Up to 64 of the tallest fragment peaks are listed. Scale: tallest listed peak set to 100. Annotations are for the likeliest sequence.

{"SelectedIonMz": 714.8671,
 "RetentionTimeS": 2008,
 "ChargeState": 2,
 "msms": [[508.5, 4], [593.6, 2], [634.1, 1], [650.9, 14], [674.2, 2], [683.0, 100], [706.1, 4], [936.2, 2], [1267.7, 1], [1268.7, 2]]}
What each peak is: precursor-H2O++ = 706.1
Proposed peptide: (+304.21)-ATM(+15.99)GNM(+15.99)IAQR (prob. 0.60)
Neutral mass: 1427.720 Da

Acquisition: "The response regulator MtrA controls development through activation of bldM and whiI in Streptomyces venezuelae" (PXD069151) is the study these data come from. The sample comes from Streptomyces venezuelae. Proteolysis was carried out with trypsin. Peptides were fragmented with CID and the spectra were recorded on Orbitrap Eclipse. Expect fragment mass errors of up to 0.5 m/z.